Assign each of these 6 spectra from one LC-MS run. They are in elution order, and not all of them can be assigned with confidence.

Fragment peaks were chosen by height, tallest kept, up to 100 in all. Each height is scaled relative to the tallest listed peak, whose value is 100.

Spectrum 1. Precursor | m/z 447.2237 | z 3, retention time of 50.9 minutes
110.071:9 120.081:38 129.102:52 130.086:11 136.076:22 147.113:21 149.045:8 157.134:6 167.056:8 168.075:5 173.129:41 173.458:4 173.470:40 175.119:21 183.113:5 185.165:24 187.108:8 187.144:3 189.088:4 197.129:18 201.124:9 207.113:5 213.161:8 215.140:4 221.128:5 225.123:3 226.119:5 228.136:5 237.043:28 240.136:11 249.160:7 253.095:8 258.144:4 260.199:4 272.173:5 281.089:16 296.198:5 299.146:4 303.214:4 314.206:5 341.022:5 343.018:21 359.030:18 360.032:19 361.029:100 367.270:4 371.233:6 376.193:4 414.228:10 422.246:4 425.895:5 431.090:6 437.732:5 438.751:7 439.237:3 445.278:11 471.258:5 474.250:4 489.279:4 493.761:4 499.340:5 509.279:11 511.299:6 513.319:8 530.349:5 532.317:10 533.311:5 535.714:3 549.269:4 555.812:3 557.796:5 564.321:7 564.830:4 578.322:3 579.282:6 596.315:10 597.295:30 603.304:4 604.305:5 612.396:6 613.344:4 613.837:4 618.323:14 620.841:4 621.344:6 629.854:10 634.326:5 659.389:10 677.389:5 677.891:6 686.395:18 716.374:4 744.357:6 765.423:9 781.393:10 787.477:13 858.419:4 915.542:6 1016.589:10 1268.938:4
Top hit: (-17.03)-QLEKDFSSM(+15.99)KK
Conf.: 0.99
Peak identities: 147.113 = y1; 422.246 = y3; 509.279 = y4; 596.315 = y5; 858.419 = y7; 493.761 = y8 2+; 225.123 = b2; 597.295 = b5; 299.146 = b5 2+; 744.357 = b6; 129.102 = y1-H2O; 130.086 = y1-NH3; 445.278 = y4-CH4SO; 549.269 = y9-H2O 2+; 207.113 = b2-H2O; 579.282 = b5-H2O; 197.129 = a2; 425.895 = parent-CH4SO 3+; 120.081 = imm(F)

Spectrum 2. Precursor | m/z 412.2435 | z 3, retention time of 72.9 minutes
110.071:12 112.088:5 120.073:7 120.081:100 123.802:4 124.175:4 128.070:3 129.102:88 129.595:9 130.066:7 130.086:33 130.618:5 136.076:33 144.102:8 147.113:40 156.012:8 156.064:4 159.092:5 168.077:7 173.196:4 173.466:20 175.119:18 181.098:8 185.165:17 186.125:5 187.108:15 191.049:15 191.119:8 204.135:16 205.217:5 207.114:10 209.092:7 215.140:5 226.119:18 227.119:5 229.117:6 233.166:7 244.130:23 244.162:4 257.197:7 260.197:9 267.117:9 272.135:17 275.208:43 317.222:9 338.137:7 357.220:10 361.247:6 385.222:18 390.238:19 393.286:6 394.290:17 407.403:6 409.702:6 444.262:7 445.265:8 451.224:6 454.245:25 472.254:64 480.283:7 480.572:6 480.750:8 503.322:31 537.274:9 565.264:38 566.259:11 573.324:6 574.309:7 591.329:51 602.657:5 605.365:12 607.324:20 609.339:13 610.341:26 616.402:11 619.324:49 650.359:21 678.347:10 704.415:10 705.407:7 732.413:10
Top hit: RDLSFLLDKK
Conf.: 0.99
Peak identities: 147.113 = y1; 275.208 = y2; 390.238 = y3; 503.322 = y4; 616.402 = y5; 272.135 = b2; 385.222 = b3; 472.254 = b4; 619.324 = b5; 732.413 = b6; 129.102 = y1-H2O; 130.086 = y1-NH3; 257.197 = y2-H2O; 129.595 = y2-NH3 2+; 187.108 = y3-NH3 2+; 454.245 = b4-H2O; 357.220 = a3; 444.262 = a4; 591.329 = a5; 704.415 = a6; 112.088 = imm(R-NH3); 120.081 = imm(F)

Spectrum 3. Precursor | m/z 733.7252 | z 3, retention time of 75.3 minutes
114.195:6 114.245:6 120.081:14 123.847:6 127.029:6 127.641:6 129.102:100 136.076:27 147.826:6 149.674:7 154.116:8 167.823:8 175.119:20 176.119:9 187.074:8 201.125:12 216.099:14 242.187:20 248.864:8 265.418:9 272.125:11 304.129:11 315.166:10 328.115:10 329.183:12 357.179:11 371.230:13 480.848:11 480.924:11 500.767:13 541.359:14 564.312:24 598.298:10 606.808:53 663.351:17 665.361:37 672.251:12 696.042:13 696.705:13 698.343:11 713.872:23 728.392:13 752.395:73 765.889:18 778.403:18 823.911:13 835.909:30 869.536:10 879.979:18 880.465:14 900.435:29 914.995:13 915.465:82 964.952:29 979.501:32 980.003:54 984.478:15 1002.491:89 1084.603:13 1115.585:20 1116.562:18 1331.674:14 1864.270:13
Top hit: LKEALNSLSQLSYSTSSSKR
Conf.: 0.99
Peak identities: 175.119 = y1; 564.312 = y5; 665.361 = y6; 752.395 = y7; 915.465 = y8; 1002.491 = y9; 1115.585 = y10; 765.889 = y14 2+; 979.501 = y18 2+; 242.187 = b2; 371.230 = b3; 1084.603 = b10; 984.478 = y9-H2O; 713.872 = y13-NH3 2+; 315.166 = int LNS; 329.183 = int KEA; 136.076 = imm(Y); 980.003 = y18 2+ M+1

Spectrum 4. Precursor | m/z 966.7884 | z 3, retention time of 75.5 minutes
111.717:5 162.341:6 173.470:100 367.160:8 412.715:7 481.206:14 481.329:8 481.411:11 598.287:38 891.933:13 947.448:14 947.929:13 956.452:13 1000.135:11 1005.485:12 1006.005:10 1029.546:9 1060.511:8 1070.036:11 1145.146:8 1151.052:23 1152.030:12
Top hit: (-17.03)-QATTNVYQVQTGSEYTDTSNHSSLKR
Conf.: 0.60
Peak identities: 1029.546 = y9; 891.933 = y16 2+; 1005.485 = y18 2+; 1151.052 = y20 2+; 598.287 = b6; 947.448 = y17-NH3 2+; 1060.511 = y19-H2O 2+; 367.160 = b4-H2O; 481.206 = b5-H2O

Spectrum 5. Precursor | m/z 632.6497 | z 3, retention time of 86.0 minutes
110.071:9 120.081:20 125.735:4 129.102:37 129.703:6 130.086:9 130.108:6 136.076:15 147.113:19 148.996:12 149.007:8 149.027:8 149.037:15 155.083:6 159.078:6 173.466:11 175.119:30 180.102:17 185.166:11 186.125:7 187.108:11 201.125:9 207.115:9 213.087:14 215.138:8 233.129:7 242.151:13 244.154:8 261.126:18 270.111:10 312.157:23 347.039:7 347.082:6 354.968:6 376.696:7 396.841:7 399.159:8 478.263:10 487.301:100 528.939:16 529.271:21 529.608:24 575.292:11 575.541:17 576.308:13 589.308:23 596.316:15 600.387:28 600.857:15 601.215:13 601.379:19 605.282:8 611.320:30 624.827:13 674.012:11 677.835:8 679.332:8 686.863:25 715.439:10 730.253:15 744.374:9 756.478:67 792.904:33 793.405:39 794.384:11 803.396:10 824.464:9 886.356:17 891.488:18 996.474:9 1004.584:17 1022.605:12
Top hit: (-17.03)-QVTPDGESDEVGVIPSKR
Conf.: 0.90
Peak identities: 175.119 = y1; 487.301 = y4; 244.154 = y4 2+; 600.387 = y5; 756.478 = y7; 686.863 = y13 2+; 744.374 = y14 2+; 792.904 = y15 2+; 528.939 = y15 3+; 312.157 = b3; 270.111 = int PDG; 601.215 = int PDGESD; 529.271 = y15 3+ M+1; 529.608 = y15 3+ M+2; 793.405 = y15 2+ M+1

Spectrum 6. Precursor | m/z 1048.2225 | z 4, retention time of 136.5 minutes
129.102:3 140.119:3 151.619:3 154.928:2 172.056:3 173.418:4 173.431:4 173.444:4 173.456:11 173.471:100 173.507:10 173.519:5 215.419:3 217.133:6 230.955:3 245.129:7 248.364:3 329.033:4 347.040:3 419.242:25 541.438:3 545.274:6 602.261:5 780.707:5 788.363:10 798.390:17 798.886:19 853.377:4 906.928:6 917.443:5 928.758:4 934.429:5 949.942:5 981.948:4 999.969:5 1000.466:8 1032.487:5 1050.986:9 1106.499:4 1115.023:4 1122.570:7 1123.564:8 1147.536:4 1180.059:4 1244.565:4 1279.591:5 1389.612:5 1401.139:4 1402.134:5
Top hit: GADPFKGDPFQNDPFAEQQTTSTDPFGGDPFKESDPFR
Conf.: 0.90
Peak identities: 419.242 = y3; 1122.570 = y9; 798.390 = y14 2+; 949.942 = y17 2+; 1000.466 = y18 2+; 1050.986 = y19 2+; 1115.023 = y20 2+; 1401.139 = y25 2+; 934.429 = y25 3+; 788.363 = b8; 1032.487 = b10; 1389.612 = b13; 1147.536 = b32 3+; 1106.499 = y20-NH3 2+; 545.274 = int PFKGD; 602.261 = int PFQND; 798.886 = y14 2+ M+1; 1123.564 = y9 M+1

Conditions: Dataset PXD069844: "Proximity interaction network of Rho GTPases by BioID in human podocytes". Organism(s): Homo sapiens. Sample details: material: immortalized podocytes, streptavidin pulldown; treatment: BioID bait Cdc42; genotype: wild type. Protease: trypsin. Acquired on Orbitrap Fusion.